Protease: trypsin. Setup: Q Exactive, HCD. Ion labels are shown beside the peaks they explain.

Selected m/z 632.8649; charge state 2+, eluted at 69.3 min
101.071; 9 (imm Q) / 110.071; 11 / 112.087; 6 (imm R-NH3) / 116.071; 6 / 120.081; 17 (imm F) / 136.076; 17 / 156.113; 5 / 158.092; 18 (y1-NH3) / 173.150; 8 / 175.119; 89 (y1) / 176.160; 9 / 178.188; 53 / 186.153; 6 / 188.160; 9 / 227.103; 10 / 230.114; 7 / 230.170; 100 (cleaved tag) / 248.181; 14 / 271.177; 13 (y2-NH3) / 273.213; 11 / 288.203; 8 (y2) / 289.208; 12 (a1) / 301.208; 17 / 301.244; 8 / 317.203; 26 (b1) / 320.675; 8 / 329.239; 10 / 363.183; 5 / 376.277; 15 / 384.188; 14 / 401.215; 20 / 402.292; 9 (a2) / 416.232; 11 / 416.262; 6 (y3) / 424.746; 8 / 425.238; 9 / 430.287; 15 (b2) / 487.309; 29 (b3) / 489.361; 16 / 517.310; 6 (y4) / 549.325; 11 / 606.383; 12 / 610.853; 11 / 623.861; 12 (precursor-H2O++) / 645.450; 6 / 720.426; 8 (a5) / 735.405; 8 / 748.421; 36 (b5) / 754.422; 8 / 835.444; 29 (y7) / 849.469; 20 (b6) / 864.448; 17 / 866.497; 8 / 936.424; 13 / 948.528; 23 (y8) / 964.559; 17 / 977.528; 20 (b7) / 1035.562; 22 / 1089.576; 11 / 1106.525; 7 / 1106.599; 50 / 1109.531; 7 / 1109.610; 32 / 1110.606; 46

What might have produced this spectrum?
[TMT6plex]-SLGFNTQIR (0.99)